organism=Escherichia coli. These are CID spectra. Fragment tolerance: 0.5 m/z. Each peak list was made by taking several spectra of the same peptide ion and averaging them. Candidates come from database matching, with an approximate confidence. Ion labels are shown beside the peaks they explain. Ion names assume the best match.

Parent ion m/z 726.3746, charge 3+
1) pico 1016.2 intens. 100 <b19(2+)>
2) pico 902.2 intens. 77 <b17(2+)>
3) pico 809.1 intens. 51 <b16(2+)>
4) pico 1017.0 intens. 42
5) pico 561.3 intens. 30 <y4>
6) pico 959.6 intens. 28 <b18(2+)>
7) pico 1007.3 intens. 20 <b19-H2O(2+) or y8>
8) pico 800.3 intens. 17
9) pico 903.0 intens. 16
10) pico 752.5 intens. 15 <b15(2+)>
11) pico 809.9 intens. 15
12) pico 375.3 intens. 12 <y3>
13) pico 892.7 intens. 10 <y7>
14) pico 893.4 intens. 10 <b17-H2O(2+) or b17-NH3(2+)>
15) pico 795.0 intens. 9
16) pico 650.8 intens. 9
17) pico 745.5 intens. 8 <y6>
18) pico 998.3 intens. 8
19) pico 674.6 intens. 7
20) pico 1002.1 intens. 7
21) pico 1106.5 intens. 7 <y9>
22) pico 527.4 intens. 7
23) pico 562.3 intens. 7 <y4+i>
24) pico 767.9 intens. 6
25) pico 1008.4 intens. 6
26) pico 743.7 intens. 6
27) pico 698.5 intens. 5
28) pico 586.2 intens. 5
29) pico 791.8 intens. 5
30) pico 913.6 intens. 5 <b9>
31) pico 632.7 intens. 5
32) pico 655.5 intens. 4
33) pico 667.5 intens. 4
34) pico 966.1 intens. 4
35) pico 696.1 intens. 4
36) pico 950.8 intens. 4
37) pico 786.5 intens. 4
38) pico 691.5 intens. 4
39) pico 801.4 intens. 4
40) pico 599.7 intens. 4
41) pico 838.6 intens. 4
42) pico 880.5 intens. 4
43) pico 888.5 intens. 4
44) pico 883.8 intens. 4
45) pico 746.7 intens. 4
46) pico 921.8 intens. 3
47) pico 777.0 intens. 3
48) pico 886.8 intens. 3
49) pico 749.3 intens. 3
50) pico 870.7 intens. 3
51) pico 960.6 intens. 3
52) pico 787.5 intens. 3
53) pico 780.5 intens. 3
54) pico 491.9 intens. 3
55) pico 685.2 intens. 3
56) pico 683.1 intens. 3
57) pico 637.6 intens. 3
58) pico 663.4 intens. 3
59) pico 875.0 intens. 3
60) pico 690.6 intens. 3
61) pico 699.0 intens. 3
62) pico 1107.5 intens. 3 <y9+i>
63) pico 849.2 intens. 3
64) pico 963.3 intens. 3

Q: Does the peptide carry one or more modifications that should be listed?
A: Reportable modification: yes; oxidation on M14.

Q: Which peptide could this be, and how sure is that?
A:
#1 RGPVTMSAISAVDM(ox)ALWDIK (99%)